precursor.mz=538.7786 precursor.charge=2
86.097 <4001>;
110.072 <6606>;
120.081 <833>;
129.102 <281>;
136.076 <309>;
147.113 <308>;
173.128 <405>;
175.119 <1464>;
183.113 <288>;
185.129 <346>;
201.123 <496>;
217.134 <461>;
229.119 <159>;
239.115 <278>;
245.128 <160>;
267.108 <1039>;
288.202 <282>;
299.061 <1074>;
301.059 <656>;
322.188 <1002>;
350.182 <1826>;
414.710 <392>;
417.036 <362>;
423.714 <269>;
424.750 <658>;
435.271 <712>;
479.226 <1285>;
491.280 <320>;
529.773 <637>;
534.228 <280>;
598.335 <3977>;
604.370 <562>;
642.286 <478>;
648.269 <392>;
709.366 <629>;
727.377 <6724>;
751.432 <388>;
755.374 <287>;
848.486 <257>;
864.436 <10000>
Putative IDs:
- [Formyl]-AIHEYLFR - 85%
- something unlisted - 15%
Modified residues: formylation on the N-terminus; Calculated mass: 1075.5451 Da; Error: -2.3 ppm; Share of listed intensity explained: 84%; Protein: Plectin/eS10 N-terminal domain-containing protein (SMACR_06733, A0A8S8ZTD6); Protein positions: 54-61
Peak labels: y(1) = 175.12 | y(2) = 322.19 | y(3) = 435.27 | y(4) = 598.34 | y(5) = 727.38 | y(6) = 864.44 | b(3) = 350.18 | b(4) = 479.23 | b(5) = 642.29 | b(6) = 755.37 | y(5)-H2O = 709.37 | y(6)-H2O 2+ = 423.71 | a(2) = 185.13 | precursor-H2O 2+ = 529.77 | int(HE-CO) = 239.12 | int(HE) = 267.11 | imm(L/I) = 86.10 | imm(H) = 110.07 | imm(F) = 120.08 | imm(Y) = 136.08

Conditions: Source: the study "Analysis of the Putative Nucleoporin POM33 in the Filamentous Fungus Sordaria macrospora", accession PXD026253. The sample was prepared from Sordaria macrospora. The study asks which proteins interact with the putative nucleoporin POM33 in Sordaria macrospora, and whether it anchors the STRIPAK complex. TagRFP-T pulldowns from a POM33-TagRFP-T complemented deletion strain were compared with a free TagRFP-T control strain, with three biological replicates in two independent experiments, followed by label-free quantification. The sample: material: mycelium; medium: biomalt maize medium (BMM), liquid; time: 3 days growth; extract: anti-TagRFP-T pulldown, in-gel tryptic digest. The proteins had been digested by trypsin. Tandem mass spectra were obtained on Q Exactive HF. Fragment m/z values are singly charged equivalents where a charge could be assigned, and as recorded otherwise.